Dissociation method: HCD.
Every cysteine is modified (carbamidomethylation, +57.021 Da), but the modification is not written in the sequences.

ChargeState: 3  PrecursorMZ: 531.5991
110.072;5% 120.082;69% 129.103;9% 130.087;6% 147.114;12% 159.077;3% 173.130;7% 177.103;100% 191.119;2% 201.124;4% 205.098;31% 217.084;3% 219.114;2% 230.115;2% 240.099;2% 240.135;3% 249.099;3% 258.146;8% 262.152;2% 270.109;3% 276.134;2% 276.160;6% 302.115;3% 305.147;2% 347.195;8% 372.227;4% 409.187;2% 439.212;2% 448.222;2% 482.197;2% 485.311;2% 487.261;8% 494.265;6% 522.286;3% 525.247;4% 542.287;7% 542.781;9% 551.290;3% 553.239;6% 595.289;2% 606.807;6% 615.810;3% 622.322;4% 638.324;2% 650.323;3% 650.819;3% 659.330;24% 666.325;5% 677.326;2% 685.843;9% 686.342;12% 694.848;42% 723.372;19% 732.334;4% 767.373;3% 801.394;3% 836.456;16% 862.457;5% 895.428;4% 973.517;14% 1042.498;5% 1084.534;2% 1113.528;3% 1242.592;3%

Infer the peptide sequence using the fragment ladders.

For the precursor at m/z 531.5991 in charge state 3+, the neutral mass is 1591.775 Da.

Take water plus a proton (19.018) as the start and read the y series from the C-terminus:
y1 147.114: +128.096 = K
y2 276.160: +129.046 = E
y3 347.195: +71.035 = A
y4 494.265: +147.070 = F
y5 622.322: +128.057 = Q
y6 723.372: +101.050 = T
y7 836.456: +113.084 = L/I
y8 973.517: +137.061 = H
Going from the last y ion to the whole peptide (MH+): 619.27 = residues left unassigned

b fragments, read from the N-terminus, starting with one proton (1.007):
b2 205.098: +204.091 = a mass that would fit F + G
b3 276.134: +71.036 = A

Joining the ladders at b 276.134 and y 973.517: 344.14 = residues left unassigned

Together the steps give <gap 204.091>A<gap 344.14>HLTQFAEK, with each open stretch written as its mass. Each L may be isoleucine.

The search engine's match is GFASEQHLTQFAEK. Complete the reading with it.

204.091: GF, 204.090 by calculation
344.14: SEQ, 344.133 by calculation
The peptide's calculated mass is 1591.763 Da.

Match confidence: 99%
Explained peaks: 110.072 H immonium, 120.082 F immonium, 129.103 y1-H2O, 130.087 y1-NH3, 147.114 y1, 159.077 internal-AS, 177.103 a2, 191.119 internal-FA-CO, 205.098 b2, 217.084 internal-SE, 219.114 internal-FA, 230.115 internal-TQ, 258.146 y2-H2O, 276.134 b3, 276.160 y2, 347.195 y3, 448.222 internal-TQFA, 487.261 y8^2, 494.265 y4, 542.287 y9-H2O^2, 542.781 y9-NH3^2, 551.290 y9^2, 606.807 y10-H2O^2, 615.810 y10^2, 622.322 y5, 650.323 y11-H2O^2, 650.819 y11-NH3^2, 659.330 y11^2, 685.843 y12-H2O^2, 686.342 y12-H2O^2+i, 694.848 y12^2, 723.372 y6, 836.456 y7, 973.517 y8